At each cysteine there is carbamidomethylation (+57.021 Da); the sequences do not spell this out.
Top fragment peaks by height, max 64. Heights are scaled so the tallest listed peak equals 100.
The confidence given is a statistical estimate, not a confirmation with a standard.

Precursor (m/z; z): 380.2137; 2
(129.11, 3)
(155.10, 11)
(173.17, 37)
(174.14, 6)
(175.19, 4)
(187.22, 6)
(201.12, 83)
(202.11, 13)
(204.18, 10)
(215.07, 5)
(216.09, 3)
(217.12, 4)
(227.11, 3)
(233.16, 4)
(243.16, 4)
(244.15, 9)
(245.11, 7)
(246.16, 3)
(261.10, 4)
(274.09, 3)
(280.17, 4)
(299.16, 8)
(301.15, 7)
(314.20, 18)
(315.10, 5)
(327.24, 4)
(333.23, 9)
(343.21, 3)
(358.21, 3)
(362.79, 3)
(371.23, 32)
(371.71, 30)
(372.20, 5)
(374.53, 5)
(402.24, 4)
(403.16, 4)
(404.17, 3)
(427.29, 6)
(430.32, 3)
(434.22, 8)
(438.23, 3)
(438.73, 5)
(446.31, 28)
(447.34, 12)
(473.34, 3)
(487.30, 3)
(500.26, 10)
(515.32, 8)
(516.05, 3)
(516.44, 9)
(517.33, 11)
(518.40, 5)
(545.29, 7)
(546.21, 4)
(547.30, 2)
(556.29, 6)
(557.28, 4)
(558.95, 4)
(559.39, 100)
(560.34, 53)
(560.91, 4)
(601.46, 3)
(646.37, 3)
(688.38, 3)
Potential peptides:
#1 AEILEGK, fairly confident
#2 AELLEGK, doubtful
Mass alone cannot separate the I and L versions.
Monoisotopic mass: 758.4174 Da; Intensity explained: 49%; Cleavages seen: 5 of 6; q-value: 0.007; Neutral mass: 758.413 Da; Residues whose order the peaks leave open: G6-K7
Peak annotations (best match): {"y5": 559.39, "b2": 201.12, "a2": 173.17, "parent-H2O++": 371.23, "y4": 446.31, "b3": 314.20, "y2": 204.18, "y3": 333.23, "b5": 556.29, "b4": 427.29, "y1-H2O": 129.11, "y6": 688.38}

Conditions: Sample species: Prymnesium parvum. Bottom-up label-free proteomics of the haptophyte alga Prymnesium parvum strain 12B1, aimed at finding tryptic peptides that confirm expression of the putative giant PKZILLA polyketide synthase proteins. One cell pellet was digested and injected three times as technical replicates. Sample details: strain: 12B1; material: lyophilized cell pellet; extract: tryptic peptides (urea/SDS lysate). The proteins were cleaved with trypsin. Acquired on Orbitrap Fusion with CID. The fragment scans are low resolution (about ±0.5 m/z).